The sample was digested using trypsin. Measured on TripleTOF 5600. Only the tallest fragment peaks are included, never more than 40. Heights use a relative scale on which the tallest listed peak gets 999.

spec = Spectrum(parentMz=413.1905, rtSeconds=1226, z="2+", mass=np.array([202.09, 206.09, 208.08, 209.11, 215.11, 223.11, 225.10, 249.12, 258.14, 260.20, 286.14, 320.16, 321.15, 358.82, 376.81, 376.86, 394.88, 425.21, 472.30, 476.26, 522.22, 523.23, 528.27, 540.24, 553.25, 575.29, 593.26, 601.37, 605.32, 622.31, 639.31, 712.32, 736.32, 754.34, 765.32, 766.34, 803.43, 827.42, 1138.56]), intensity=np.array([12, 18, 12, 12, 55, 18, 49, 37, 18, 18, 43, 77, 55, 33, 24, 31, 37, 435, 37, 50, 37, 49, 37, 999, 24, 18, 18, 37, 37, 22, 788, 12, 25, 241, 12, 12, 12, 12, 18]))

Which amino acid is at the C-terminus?
R, arginine.

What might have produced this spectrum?
ADVDSYR - 0.99

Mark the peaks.
425.21 -> y3; 540.24 -> y4; 639.31 -> y5; 320.16 -> y5 2+; 754.34 -> y6; 286.14 -> b3; 321.15 -> y2-NH3; 736.32 -> y6-H2O; 258.14 -> a3; 215.11 -> internal DV